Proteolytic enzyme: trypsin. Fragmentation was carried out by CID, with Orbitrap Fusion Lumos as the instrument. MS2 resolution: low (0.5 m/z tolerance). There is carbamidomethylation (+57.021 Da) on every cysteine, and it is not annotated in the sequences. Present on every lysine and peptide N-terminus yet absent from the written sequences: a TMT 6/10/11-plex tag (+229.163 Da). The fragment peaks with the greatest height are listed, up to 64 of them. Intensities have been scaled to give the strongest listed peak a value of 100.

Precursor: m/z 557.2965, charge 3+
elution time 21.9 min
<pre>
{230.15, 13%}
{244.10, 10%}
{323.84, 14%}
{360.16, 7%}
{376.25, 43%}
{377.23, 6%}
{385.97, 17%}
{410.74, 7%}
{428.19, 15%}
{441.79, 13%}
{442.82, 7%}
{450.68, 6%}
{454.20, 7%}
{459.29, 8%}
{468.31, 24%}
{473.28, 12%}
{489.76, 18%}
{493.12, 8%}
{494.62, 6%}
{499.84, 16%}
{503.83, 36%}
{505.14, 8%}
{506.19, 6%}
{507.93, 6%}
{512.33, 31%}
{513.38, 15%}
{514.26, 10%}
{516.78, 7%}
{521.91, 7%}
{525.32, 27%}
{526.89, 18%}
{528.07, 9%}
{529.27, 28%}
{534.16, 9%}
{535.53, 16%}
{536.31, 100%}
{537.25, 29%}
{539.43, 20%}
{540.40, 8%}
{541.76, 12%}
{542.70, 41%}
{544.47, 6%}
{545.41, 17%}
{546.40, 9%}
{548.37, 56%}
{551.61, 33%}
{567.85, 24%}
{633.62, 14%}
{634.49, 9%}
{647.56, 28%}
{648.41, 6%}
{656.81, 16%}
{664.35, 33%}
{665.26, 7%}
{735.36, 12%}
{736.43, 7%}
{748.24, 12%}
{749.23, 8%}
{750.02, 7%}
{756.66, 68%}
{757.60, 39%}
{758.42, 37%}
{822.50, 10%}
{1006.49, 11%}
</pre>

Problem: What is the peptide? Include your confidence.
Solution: REMTTSAQCK, very high

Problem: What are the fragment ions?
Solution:
536.31 y2
376.25 y1
503.83 b7(2+)
551.61 prec-H2O(3+)
664.35 y3
537.25 y2+i
468.31 b6(2+)
567.85 b8(2+)
323.84 b3(2+)
735.36 y4
1006.49 b7
822.50 y5
459.29 b6-H2O(2+)
736.43 y4+i
665.26 y3+i
377.23 y1+i

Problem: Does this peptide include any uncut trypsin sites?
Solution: 1 skipped, after R1.

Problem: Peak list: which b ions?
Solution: b3, b6, b7 and b8.